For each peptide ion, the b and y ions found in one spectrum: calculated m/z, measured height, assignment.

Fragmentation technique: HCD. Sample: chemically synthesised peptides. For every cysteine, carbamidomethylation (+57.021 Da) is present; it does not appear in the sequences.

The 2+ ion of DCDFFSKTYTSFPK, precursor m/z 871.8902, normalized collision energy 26
ion at 147.113, 50 "y1" | ion at 244.166, 999 "y2" | ion at 276.065, 140 "b2" | ion at 391.092, 440 "b3" |
ion at 391.234, 120 "y3" | ion at 478.266, 90 "y4" | ion at 538.160, 230 "b4" | ion at 579.314, 100 "y5" |
ion at 603.314, 40 "y10 2+" | ion at 676.848, 290 "y11 2+" | ion at 685.229, 120 "b5" | ion at 734.361, 180 "y12 2+" |
ion at 742.377, 100 "y6" | ion at 772.261, 70 "b6" | ion at 814.377, 589 "y13 2+" | ion at 843.425, 260 "y7" |
ion at 900.356, 30 "b7" | ion at 971.520, 140 "y8" | ion at 1001.403, 60 "b8" | ion at 1058.552, 410 "y9" |
ion at 1164.467, 30 "b9" | ion at 1205.620, 300 "y10" | ion at 1265.514, 40 "b10" | ion at 1352.688, 60 "y11" |
ion at 1467.715, 60 "y12" | ion at 1499.615, 130 "b12"

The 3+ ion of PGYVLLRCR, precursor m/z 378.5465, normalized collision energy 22
ion at 155.081, 40 "b2" | ion at 408.747, 50 "y6 2+" | ion at 490.279, 200 "y7 2+" | ion at 518.790, 999 "y8 2+"

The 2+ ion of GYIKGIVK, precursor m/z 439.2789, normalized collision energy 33
ion at 147.113, 999 "y1" | ion at 221.092, 380 "b2" | ion at 246.181, 330 "y2" | ion at 272.694, 40 "y5 2+" |
ion at 329.237, 180 "y6 2+" | ion at 334.176, 110 "b3" | ion at 359.265, 40 "y3" | ion at 410.768, 130 "y7 2+" |
ion at 416.287, 739 "y4" | ion at 462.271, 60 "b4" | ion at 519.293, 350 "b5" | ion at 544.382, 969 "y5" |
ion at 632.377, 450 "b6" | ion at 657.466, 759 "y6" | ion at 731.445, 130 "b7"

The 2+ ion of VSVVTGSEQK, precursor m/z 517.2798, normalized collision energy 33
ion at 147.113, 280 "y1" | ion at 187.108, 769 "b2" | ion at 275.171, 160 "y2" | ion at 286.176, 380 "b3" |
ion at 385.245, 20 "b4" | ion at 491.246, 110 "y4" | ion at 548.267, 340 "y5" | ion at 649.315, 999 "y6" |
ion at 748.384, 699 "y7" | ion at 847.452, 739 "y8"

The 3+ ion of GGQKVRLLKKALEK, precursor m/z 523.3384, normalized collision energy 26
ion at 115.050, 77 "b2" | ion at 147.113, 615 "y1" | ion at 243.109, 77 "b3" | ion at 276.155, 115 "y2" |
ion at 313.690, 77 "b6 2+" | ion at 358.737, 38 "y6 2+" | ion at 370.232, 77 "b7 2+" | ion at 426.774, 230 "b8 2+" |
ion at 460.277, 77 "y4" | ion at 470.272, 38 "b5" | ion at 490.822, 346 "b9 2+" | ion at 549.872, 154 "y9 2+" |
ion at 554.869, 154 "b10 2+" | ion at 588.372, 154 "y5" | ion at 590.388, 115 "b11 2+" | ion at 599.406, 384 "y10 2+" |
ion at 646.930, 269 "b12 2+" | ion at 663.453, 423 "y11 2+" | ion at 711.451, 999 "b13 2+" | ion at 716.466, 115 "y6" |
ion at 727.482, 115 "y12 2+"

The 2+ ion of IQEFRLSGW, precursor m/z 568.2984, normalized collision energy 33
ion at 205.097, 619 "y1" | ion at 242.150, 190 "b2" | ion at 262.119, 120 "y2" | ion at 349.151, 30 "y3" |
ion at 371.193, 30 "b3" | ion at 511.756, 20 "y8 2+" | ion at 618.336, 60 "y5" | ion at 674.362, 40 "b5" |
ion at 765.404, 280 "y6" | ion at 787.446, 20 "b6" | ion at 874.478, 60 "b7" | ion at 894.447, 999 "y7" |
ion at 931.500, 150 "b8" | ion at 1022.505, 260 "y8"

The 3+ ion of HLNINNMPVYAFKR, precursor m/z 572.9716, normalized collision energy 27
ion at 175.119, 50 "y1" | ion at 225.645, 30 "y3 2+" | ion at 251.150, 90 "b2" | ion at 261.163, 10 "y4 2+" |
ion at 296.664, 50 "b5 2+" | ion at 303.214, 10 "y2" | ion at 342.695, 70 "y5 2+" | ion at 353.685, 330 "b6 2+" |
ion at 365.193, 60 "b3" | ion at 419.205, 90 "b7 2+" | ion at 440.756, 460 "y7 2+" | ion at 450.282, 70 "y3" |
ion at 467.732, 30 "b8 2+" | ion at 478.277, 80 "b4" | ion at 506.276, 40 "y8 2+" | ion at 521.319, 110 "y4" |
ion at 563.297, 20 "y9 2+" | ion at 592.320, 180 "b5" | ion at 620.319, 20 "y10 2+" | ion at 676.861, 10 "y11 2+" |
ion at 684.383, 340 "y5" | ion at 706.363, 829 "b6" | ion at 733.882, 80 "y12 2+" | ion at 783.451, 130 "y6" |
ion at 790.424, 40 "y13 2+" | ion at 837.404, 250 "b7" | ion at 880.504, 999 "y7" | ion at 1011.544, 20 "y8" |
ion at 1033.525, 40 "b9"

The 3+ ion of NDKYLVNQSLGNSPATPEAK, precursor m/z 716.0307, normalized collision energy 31
ion at 147.113, 60 "y1" | ion at 218.150, 220 "y2" | ion at 230.077, 80 "b2" | ion at 357.195, 190 "y7 2+" |
ion at 358.172, 100 "b3" | ion at 400.711, 70 "y8 2+" | ion at 424.219, 60 "b7 2+" | ion at 444.245, 949 "y4" |
ion at 488.248, 120 "b8 2+" | ion at 521.235, 170 "b4" | ion at 531.764, 110 "b9 2+" | ion at 545.293, 180 "y5" |
ion at 616.330, 100 "y6" | ion at 634.320, 300 "b5" | ion at 673.839, 20 "b12 2+" | ion at 713.383, 999 "y7" |
ion at 717.355, 70 "b13 2+" | ion at 733.388, 400 "b6" | ion at 800.415, 300 "y8" | ion at 847.431, 140 "b7" |
ion at 914.458, 230 "y9" | ion at 971.479, 739 "y10" | ion at 975.489, 70 "b8" | ion at 1062.521, 90 "b9" |
ion at 1084.563, 150 "y11" | ion at 1171.595, 110 "y12"

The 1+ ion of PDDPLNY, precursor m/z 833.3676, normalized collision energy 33
ion at 182.081, 20 "y1" | ion at 213.087, 140 "b2" | ion at 296.124, 250 "y2" | ion at 328.114, 999 "b3" |
ion at 409.208, 40 "y3" | ion at 425.167, 390 "b4" | ion at 506.261, 330 "y4" | ion at 538.251, 350 "b5" |
ion at 621.288, 40 "y5" | ion at 652.294, 150 "b6"